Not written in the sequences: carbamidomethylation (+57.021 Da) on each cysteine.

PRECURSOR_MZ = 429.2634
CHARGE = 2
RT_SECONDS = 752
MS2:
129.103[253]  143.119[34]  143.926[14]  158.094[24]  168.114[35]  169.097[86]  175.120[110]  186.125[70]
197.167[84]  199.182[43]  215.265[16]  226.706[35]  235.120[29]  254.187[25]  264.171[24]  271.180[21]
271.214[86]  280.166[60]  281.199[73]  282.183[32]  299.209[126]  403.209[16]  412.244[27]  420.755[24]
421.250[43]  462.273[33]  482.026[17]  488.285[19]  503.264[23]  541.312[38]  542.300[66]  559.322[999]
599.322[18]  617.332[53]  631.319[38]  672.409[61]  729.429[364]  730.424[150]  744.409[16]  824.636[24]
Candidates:
* KGIPSSLR (0.99)
Modified residues: none; Molecular formula: C37H68N12O11; Theoretical neutral mass: 856.5131 Da; Cleavages seen: 5 of 7; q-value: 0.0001; Source protein: TBC1 domain family member 10B (TBC1D10B, Q4KMP7); Taxon: Homo sapiens; Neutral mass: 856.512 Da
Assigned peaks:
m/z 559.32: y(5)+
m/z 729.43: y(7)+
m/z 299.21: b(3)+
m/z 175.12: y(1)+
m/z 169.10: b(2)-NH3+
m/z 271.21: a(3)+
m/z 281.20: b(3)-H2O+
m/z 186.13: b(2)+
m/z 542.30: y(5)-NH3+
m/z 672.41: y(6)+
m/z 280.17: y(5)++
m/z 541.31: y(5)-H2O+
m/z 168.11: b(2)-H2O+
m/z 462.27: y(4)+
m/z 282.18: b(3)-NH3+
m/z 158.09: y(1)-NH3+
m/z 420.76: precursor-NH3++
m/z 271.18: y(2)-NH3+

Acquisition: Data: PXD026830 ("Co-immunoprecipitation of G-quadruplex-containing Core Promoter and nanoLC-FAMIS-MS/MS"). The origin of the sample is Homo sapiens. The sample: strain: HEK293T; material: nuclear extract; extract: pull-down with biotinylated G4-containing core promoter DNA; treatment: vehicle (DMSO). Digestion of the proteins employed trypsin. For these measurements the instrument was Orbitrap Exploris 480 and fragmentation was done by HCD.